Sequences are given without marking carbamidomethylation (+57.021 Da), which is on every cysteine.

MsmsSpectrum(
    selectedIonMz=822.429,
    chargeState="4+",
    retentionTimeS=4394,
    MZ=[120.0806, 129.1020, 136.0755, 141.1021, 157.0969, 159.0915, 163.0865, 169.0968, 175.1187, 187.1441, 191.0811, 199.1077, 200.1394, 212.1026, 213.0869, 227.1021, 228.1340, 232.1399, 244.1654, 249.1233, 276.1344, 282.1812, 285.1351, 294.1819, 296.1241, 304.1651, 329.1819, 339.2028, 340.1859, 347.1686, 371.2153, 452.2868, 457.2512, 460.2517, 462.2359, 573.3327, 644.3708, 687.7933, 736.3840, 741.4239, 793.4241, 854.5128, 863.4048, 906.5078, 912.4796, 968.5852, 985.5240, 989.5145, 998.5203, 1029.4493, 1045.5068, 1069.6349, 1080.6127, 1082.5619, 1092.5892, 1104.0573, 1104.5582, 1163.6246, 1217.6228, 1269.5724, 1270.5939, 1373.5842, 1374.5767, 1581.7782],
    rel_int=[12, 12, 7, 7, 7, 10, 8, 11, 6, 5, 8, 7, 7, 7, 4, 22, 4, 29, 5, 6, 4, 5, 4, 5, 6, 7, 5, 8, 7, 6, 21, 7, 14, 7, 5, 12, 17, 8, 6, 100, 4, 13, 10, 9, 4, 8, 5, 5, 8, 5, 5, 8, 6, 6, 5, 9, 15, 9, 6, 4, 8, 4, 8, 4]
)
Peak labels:
120.0806,Imm-F
129.1020,a(1)
141.1021,internal-AP-CO
157.0969,b(1)
159.0915,Imm-W
169.0968,internal-AP
175.1187,y(1)
199.1077,internal-PE-CO
200.1394,internal-NL-CO
212.1026,internal-PN
227.1021,internal-PE
228.1340,internal-NL
232.1399,y(2)
282.1812,internal-IPA
285.1351,internal-HF
339.2028,b(3)-H2O
340.1859,internal-PEI
347.1686,y(3)
371.2153,y(7)++
452.2868,b(4)-H2O
460.2517,y(4)
573.3327,y(5)
644.3708,y(6)
736.3840,b(19)+++
741.4239,y(7)
793.4241,b(7)
854.5128,y(8)
906.5078,b(8)
989.5145,b(17)-H2O++
998.5203,b(17)++
1080.6127,y(10)
1092.5892,b(9)
1104.0573,b(19)++
1104.5582,b(19)++ isotope
1163.6246,b(10)
First choice: [+43.0058]-LLSLEHGLWAPNLHFHSPNPEIPALLDGR
Match confidence: 90%
PTMs: carbamylation on the N-terminus; Formula: C151H228N42O41; Calculated monoisotopic mass: 3285.7047 Da; Cleavages seen: 15 of 28; Source protein: Fatty acid synthase (FASN, P49327); Location: 345-373; Taxon: Homo sapiens; Residues the ladder does not order: L2-G7, P11-S17, P18-N19, P20-E21

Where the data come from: Species of origin: Homo sapiens. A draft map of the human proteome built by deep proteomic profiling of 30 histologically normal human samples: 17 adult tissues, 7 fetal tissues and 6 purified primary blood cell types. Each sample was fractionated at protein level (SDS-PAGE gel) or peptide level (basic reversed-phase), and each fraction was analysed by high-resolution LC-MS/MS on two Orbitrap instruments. Tandem mass spectra were obtained by HCD.